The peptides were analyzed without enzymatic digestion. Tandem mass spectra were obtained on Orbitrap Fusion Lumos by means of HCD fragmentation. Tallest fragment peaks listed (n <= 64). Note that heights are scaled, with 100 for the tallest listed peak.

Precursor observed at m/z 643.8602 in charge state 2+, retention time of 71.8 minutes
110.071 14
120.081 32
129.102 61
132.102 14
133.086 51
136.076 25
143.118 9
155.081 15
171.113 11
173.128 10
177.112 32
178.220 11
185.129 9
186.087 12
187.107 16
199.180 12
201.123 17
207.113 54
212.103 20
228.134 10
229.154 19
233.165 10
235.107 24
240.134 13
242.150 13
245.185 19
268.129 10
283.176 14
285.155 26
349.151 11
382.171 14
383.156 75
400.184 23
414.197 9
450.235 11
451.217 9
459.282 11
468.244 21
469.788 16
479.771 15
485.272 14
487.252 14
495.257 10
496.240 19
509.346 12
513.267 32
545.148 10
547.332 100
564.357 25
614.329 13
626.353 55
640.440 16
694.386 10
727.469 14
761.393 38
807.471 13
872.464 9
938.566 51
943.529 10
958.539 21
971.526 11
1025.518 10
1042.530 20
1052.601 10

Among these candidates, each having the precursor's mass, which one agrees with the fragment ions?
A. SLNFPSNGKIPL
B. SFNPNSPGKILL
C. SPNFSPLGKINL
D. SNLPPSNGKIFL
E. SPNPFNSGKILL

Option B, SFNPNSPGKILL.

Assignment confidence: almost certain
Ions assigned:
- 120.081: immonium F
- 132.102: y1
- 207.113: a2
- 235.107: b2
- 245.185: y2
- 283.176: PGK internal
- 349.151: b3
- 469.788: y9^2+
- 509.346: PGKIL internal
- 640.440: y6
- 727.469: y7
- 938.566: y9
- 1042.530: b10
- 1052.601: y10